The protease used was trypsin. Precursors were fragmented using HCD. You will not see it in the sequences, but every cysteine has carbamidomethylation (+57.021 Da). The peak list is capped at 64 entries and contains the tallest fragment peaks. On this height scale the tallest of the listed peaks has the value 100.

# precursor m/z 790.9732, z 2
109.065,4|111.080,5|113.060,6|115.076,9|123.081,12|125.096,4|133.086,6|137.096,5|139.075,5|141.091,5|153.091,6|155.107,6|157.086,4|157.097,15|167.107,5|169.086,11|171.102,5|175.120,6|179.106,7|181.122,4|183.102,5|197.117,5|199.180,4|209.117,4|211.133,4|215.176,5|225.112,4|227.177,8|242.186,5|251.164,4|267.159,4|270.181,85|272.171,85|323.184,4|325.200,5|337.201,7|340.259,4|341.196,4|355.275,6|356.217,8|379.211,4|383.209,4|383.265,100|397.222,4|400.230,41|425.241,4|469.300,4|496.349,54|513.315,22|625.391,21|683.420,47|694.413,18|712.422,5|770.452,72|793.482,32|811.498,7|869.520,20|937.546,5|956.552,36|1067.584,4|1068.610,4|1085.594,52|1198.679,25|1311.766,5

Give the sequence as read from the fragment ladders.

In neutral form, the 2+ precursor at m/z 790.9732 has a mass of 1579.932 Da.

y ladder as read from the C-terminus, with water plus a proton (19.018) as the base:
y1 175.120: +156.102 = R
y2 272.171: +97.051 = P
y3 400.230: +128.059 = Q
y4 513.315: +113.085 = L/I
y6 683.420: +170.105 = possibly A + V, or G + L/I (order not shown)
y7 770.452: +87.032 = S
y8 869.520: +99.068 = V
y9 956.552: +87.032 = S
y10 1085.594: +129.042 = E
y11 1198.679: +113.085 = L/I
y12 1311.766: +113.087 = L/I
Last y ion to whole peptide (MH+): 269.17 = possibly L/I + R (order not shown)

Series: b; read from: N-terminus; start: a proton (1.007):
b 157.097: +156.090 = possibly R, or G + V (order not shown)
b 270.181: +113.084 = L/I
b 383.265: +113.084 = L/I
b 496.349: +113.084 = L/I
b 625.391: +129.042 = E
b 712.422: +87.031 = S
b 811.498: +99.076 = V

Result: {156.090}LLLESVS{170.105}LQPR, incomplete where a mass is shown. Any L could be I.

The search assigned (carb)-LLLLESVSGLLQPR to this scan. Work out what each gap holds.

- (carb)-L: calculated 156.090, observed 156.090
- GL: calculated 170.106, observed 170.105
Total: 1579.930 Da calculated, 1579.932 Da from the precursor.

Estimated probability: 99%
Fragment ions:
* 175.120 = y1
* 272.171 = y2
* 400.230 = y3
* 513.315 = y4
* 683.420 = y6
* 770.452 = y7
* 869.520 = y8
* 956.552 = y9
* 1085.594 = y10
* 1198.679 = y11
* 1311.766 = y12
* 157.097 = b1
* 270.181 = b2
* 383.265 = b3
* 496.349 = b4
* 625.391 = b5
* 712.422 = b6
* 811.498 = b7
* 1067.584 = y10-18
* 694.413 = b6-18
* 793.482 = b7-18
* 242.186 = a2
* 199.180 = internal LL-28
* 227.177 = internal LL
* 340.259 = internal LLL
* 356.217 = internal LLE
* 469.300 = internal LLLE